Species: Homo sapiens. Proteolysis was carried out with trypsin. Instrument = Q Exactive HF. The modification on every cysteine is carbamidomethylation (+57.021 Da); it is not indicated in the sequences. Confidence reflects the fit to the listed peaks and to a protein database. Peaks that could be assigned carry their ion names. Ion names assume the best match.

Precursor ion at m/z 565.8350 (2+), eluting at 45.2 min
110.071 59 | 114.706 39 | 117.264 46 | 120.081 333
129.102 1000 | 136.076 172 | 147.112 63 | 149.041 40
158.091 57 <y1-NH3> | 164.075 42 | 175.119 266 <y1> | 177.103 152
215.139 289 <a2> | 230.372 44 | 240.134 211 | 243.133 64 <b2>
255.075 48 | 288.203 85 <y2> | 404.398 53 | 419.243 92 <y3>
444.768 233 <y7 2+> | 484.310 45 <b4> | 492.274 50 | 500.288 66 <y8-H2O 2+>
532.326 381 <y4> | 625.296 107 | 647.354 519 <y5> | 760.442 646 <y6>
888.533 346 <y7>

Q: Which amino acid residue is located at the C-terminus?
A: Arginine, i.e. R.

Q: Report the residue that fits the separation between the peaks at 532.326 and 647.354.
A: The step is 115.028; aspartate (D) has residue mass 115.027 and matches it.

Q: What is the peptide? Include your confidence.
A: LEKLDIMIR (confidence 0.99)

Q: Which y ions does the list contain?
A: y1, y2, y3, y4, y5, y6 and y7.

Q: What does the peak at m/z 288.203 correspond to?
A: The annotation at m/z 288.203 is y2, which stands for the last 2 residues (IR), charge 1+.

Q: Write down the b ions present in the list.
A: b2 and b4.